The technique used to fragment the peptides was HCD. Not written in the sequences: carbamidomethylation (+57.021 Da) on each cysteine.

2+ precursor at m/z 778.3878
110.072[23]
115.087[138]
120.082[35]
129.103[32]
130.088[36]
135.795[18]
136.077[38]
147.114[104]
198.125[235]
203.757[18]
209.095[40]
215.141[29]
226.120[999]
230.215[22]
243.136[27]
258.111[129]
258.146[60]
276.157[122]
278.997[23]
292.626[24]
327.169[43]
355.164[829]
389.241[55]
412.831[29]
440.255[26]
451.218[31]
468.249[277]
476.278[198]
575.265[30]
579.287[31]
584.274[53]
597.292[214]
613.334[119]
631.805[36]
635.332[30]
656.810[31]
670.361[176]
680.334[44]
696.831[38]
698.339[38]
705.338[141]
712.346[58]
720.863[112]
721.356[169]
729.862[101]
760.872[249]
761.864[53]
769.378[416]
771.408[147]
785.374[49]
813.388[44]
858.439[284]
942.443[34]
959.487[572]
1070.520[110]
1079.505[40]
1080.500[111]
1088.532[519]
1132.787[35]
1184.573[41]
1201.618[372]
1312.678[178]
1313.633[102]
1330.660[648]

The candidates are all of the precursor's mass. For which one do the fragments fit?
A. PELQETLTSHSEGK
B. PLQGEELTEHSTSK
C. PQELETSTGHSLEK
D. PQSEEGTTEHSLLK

Best fit: C
Count the b and y ions that match: 9 for A, 3 for B, 22 for C and 5 for D.

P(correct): 99%
Annotated peaks: {"b(2)+": 226.120, "b(3)+": 355.164, "y(12)+": 1330.660, "y(9)+": 959.487, "y(10)+": 1088.532, "precursor-H2O++": 769.378, "y(11)+": 1201.618, "y(8)+": 858.439, "b(4)+": 468.249, "a(2)+": 198.125, "b(5)+": 597.292, "y(4)+": 476.278, "y(6)+": 670.361, "y(13)-NH3++": 721.356, "y(7)+": 771.408, "b(13)++": 705.338, "int QE": 258.111, "y(2)+": 276.157, "y(5)+": 613.334, "y(13)-H2O++": 720.863, "b(10)+": 1080.500, "y(10)-H2O+": 1070.520, "y(1)+": 147.114, "y(12)-NH3+": 1313.633, "y(13)++": 729.862, "y(2)-H2O+": 258.146, "y(3)+": 389.241, "b(11)++": 584.274, "b(7)+": 785.374, "b(6)-H2O+": 680.334, "a(3)+": 327.169, "b(2)-NH3+": 209.095, "b(13)-NH3++": 696.831, "b(6)+": 698.339, "y(1)-NH3+": 130.088, "b(12)-H2O++": 631.805, "y(1)-H2O+": 129.103, "b(5)-H2O+": 579.287, "b(4)-NH3+": 451.218, "b(11)-H2O++": 575.265, "int EL-CO": 215.141, "int EL": 243.136, "a(4)+": 440.255, "imm(H)": 110.072}